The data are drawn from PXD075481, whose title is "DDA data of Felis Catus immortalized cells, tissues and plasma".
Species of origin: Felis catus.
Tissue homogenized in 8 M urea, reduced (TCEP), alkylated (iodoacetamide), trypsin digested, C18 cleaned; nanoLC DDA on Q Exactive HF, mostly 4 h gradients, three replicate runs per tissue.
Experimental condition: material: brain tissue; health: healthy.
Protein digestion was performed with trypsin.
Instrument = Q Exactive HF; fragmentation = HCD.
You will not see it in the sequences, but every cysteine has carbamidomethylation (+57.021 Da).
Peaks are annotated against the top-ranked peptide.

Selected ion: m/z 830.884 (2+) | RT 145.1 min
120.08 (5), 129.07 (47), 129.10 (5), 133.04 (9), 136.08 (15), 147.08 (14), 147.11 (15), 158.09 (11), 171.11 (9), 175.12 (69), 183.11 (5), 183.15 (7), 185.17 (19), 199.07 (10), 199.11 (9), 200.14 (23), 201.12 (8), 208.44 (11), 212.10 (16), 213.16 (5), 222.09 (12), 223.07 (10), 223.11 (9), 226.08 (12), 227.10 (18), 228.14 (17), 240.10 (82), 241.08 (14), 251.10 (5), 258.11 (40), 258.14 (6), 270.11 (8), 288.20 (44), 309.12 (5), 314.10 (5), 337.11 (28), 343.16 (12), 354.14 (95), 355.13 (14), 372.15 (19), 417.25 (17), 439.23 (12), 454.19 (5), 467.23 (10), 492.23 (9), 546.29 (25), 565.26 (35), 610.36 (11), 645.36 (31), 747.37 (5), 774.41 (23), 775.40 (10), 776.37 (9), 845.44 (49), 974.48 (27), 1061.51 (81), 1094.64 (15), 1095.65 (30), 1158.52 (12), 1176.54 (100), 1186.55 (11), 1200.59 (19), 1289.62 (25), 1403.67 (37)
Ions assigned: 158.09 = y1-NH3, 175.12 = y1, 200.14 = int. NL-CO, 228.14 = int. NL, 240.10 = b2-H2O, 241.08 = b2-NH3, 258.11 = b2, 288.20 = y2, 354.14 = b3-H2O, 372.15 = b3, 417.25 = y3, 467.23 = b4-H2O, 546.29 = y4, 645.36 = y5, 774.41 = y6, 845.44 = y7, 974.48 = y8, 1061.51 = y9, 1158.52 = y10-H2O, 1176.54 = y10, 1289.62 = y11, 1403.67 = y12
Ranked matches: {"EQNLDSEAEVEELR": 0.99}
Molecular formula: C67H109N19O30
Calculated mass: 1659.7588 Da
Explained intensity: 62%
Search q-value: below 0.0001
Order not fixed by the main ion series: E1-Q2